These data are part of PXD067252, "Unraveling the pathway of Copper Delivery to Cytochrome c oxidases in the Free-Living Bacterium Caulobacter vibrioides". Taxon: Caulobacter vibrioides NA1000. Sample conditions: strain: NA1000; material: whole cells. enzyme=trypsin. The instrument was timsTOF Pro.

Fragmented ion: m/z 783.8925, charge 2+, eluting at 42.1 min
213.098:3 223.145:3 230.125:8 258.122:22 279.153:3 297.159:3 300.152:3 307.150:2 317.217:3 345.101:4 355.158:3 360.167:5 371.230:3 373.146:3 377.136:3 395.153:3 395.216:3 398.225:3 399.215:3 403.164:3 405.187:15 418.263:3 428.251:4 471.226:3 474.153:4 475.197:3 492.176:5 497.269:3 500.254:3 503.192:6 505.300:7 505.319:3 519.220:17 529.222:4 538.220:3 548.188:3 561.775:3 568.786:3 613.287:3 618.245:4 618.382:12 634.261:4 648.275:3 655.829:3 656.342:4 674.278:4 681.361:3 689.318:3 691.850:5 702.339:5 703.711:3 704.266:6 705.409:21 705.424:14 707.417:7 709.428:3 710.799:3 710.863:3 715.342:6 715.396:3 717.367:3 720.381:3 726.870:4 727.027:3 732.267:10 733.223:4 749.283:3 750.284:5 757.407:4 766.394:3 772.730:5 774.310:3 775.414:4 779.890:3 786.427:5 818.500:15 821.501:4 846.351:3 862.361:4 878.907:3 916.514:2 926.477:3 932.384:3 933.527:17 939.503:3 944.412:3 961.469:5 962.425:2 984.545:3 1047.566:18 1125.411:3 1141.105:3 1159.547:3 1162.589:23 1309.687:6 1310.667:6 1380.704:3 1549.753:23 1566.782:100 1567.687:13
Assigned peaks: 230.125 is a2, 258.122 is b2, 317.217 is y3, 345.101 is internal-DND, 405.187 is b3, 418.263 is y4, 505.300 is y5, 618.382 is y6, 634.261 is b5, 705.409 is y7, 732.267 is b6-NH3, 749.283 is b6, 818.500 is y8, 862.361 is b7, 916.514 is y9-NH3, 932.384 is b8-NH3, 933.527 is y9, 1047.566 is y10, 1162.589 is y11, 1309.687 is y12, 1380.704 is y13, 1566.782 is p
Best candidate: WAFDNDISLSTLGK [0.99]
PTMs: none; Molecular formula: C71H107N17O23; Precursor mass error: -1.4 ppm; Cleavages seen: 11 of 13; Protein: Oxidoreductase (CCNA_01834, A0A0H3C977); Location: 571-584; Species: Caulobacter vibrioides; Observed mass: 1565.770 Da; Residues whose order the peaks leave open: L12-K14